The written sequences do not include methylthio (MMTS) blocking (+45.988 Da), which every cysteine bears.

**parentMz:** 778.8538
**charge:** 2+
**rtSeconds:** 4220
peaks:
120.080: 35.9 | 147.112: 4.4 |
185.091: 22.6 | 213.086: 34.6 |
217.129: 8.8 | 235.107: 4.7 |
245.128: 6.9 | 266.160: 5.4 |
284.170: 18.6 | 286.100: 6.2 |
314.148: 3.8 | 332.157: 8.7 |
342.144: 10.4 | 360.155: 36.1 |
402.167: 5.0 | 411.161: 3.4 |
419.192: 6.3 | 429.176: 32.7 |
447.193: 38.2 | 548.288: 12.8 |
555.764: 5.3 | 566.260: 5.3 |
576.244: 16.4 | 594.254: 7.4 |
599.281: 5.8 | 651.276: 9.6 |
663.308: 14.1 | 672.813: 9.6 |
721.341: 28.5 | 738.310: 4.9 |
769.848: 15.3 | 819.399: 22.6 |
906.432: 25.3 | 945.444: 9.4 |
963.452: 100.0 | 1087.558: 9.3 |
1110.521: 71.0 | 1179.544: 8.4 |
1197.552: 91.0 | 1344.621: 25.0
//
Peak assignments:
147.112,y1 +K
284.170,y2 +H
548.288,y4 +TY
663.308,y5 +D
819.399,y7 +GV
906.432,y8 +S
963.452,y9 +G
1110.521,y10 +F
555.764,y10++
1197.552,y11 +S
599.281,y11++
1344.621,y12 +F
672.813,y12++
721.341,y13++ +P
213.086,b2 +DP
360.155,b3 +F
594.254,b5 +SF
651.276,b6 +G
738.310,b7 +S
266.160,y2-H2O
945.444,y9-H2O
1179.544,y11-H2O
342.144,b3-H2O
429.176,b4-H2O
576.244,b5-H2O
185.091,a2
332.157,a3
566.260,a5
769.848,precursor-H2O++
235.107,int FS
245.128,int PF
120.080,imm. F
Best candidate: DPFSFGSGVDTYHK
Confidence: almost certain, 99%
Explained intensity: 90%
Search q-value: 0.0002
Precursor neutral mass: 1555.693 Da
Residues the ladder does not order: G8-V9, T11-Y12

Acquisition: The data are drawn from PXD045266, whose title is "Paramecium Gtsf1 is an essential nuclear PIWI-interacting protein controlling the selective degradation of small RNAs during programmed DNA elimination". This one is from Paramecium triaurelia. Sample conditions: strain: 51; material: whole cells; time: about 1.5 h before onset of autogamy; extract: anti-FLAG immunoprecipitation. The peptides result from digestion with trypsin. The mass spectrometer used for acquisition was LTQ Orbitrap Elite.